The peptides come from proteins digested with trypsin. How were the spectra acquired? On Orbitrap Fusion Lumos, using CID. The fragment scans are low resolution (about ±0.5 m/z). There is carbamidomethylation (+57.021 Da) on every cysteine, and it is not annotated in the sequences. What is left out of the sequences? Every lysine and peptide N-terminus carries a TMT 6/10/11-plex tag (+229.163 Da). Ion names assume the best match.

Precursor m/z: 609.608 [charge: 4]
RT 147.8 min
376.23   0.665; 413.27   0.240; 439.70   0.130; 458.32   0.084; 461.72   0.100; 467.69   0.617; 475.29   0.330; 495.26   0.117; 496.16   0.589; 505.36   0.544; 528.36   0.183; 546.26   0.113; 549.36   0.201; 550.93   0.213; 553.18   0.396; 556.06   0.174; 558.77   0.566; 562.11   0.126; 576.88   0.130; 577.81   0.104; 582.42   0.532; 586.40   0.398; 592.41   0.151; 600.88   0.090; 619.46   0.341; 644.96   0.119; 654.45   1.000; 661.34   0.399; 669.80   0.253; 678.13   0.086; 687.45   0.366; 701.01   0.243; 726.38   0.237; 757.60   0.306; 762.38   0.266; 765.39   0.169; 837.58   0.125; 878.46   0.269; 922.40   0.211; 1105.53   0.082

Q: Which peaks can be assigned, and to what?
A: 376.23 = y1; 458.32 = y2-NH3; 467.69 = b7+++; 475.29 = y2; 505.36 = b8+++; 550.93 = b5++; 558.77 = b9+++; 592.41 = b10+++; 619.46 = b6++; 654.45 = b12+++; 661.34 = y4; 687.45 = b13+++; 701.01 = b7++; 757.60 = b8++; 762.38 = y5; 837.58 = b9++; 922.40 = y6

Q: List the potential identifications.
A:
* KLTWLHYLCTGEVK [99%]

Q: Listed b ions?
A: b5, b6, b7, b8, b9, b10, b12 and b13.

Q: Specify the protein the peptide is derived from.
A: Cullin-2 (CUL2, Q13617), residues 552 to 565.

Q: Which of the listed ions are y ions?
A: y1, y2, y4, y5 and y6.